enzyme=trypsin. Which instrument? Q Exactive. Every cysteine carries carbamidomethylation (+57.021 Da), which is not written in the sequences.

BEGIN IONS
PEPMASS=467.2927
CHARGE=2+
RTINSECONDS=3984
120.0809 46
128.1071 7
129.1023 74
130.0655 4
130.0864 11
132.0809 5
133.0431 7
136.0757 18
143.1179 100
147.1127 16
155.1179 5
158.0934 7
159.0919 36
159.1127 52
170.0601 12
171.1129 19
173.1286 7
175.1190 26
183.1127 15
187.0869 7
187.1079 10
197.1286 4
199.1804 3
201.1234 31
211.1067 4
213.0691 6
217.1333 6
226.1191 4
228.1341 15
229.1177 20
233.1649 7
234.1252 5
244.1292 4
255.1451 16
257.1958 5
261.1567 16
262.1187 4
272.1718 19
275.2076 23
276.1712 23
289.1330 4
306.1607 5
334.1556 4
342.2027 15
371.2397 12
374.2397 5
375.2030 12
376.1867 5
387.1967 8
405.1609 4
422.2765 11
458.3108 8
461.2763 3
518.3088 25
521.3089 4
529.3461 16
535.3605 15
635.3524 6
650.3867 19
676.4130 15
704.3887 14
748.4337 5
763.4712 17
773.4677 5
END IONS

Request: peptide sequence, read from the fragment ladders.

The precursor has m/z 467.2927 and charge 2+, which gives a neutral mass of 932.571 Da.

y series, C-terminal end first, starting from the mass of water plus a proton (19.018):
y1 147.1127: +128.0949 = K
y2 275.2076: +128.0949 = K
y3 422.2765: +147.0689 = F
y4 535.3605: +113.0840 = L/I
y5 650.3867: +115.0262 = D
y6 763.4712: +113.0845 = L/I
Subtracting the last y ion from MH+: 170.11 = tentatively A + V, or G + L/I, order unknown

Partial sequence: [170.11 Da]LDLFKK. L = Leu or Ile.

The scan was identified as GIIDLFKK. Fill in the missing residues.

Gap 170.11 -> GI (170.106)
Calculated mass 932.570 Da; observed 932.571 Da.

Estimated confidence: 0.99
Fragment annotation:
147.1127 → y1
275.2076 → y2
422.2765 → y3
535.3605 → y4
650.3867 → y5
763.4712 → y6
171.1129 → b2
129.1023 → y1-H2O
130.0864 → y1-NH3
257.1958 → y2-H2O
143.1179 → a2
342.2027 → internal IID
376.1867 → internal DLF
120.0809 → immonium F